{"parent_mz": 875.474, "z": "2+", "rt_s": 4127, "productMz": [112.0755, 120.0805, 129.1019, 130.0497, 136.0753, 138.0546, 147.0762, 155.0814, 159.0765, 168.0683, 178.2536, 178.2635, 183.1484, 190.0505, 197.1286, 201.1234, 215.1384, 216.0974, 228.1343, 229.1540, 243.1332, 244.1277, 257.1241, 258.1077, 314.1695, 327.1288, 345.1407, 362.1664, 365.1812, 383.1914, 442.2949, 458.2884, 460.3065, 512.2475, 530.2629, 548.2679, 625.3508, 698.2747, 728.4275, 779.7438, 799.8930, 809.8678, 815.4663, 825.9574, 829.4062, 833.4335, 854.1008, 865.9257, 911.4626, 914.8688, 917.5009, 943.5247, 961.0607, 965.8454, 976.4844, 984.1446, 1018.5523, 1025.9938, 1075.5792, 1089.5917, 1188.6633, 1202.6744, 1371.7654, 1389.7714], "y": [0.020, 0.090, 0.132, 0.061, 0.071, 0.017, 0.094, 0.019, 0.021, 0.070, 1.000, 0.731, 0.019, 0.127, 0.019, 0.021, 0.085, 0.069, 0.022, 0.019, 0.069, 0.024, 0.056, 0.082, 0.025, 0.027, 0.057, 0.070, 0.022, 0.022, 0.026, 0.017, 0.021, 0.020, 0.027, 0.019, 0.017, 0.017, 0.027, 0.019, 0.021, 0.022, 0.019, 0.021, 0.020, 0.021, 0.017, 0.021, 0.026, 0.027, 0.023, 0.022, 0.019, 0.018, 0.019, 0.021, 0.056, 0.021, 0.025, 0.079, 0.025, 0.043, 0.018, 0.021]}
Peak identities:
147.08 y1
362.17 y3
917.50 y8
1018.55 y9
1089.59 y10
1202.67 y11
243.13 b2
314.17 b3
548.27 b5
833.43 b8
1075.58 b10
1188.66 b11
130.05 y1-NH3
257.12 y2-H2O
258.11 y2-NH3
345.14 y3-NH3
383.19 b4-H2O
530.26 b5-H2O
943.52 b9-H2O
1371.77 b13-NH3
215.14 a2
120.08 imm F
Possible peptides:
1) ELASFLATKNLSLSQQ (0.99)
Mods: none
Monoisotopic mass: 1748.9309 Da
Bonds covered: 10 of 15
Organism: Homo sapiens
Neutral mass: 1748.933 Da
Residues the ladder does not order: E1-L2, S4-F5, K9-N10, S12-L13, S14-Q15

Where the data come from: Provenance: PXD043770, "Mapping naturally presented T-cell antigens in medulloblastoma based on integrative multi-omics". organism=Homo sapiens. Conditions of this sample: material: brain tumor tissue; clinical group: medulloblastoma; extract: HLA class II immunoprecipitation (Tü39 and L243). No protease step here; the peptides were measured undigested. The spectra come from Orbitrap Fusion Lumos, and fragmentation was by HCD.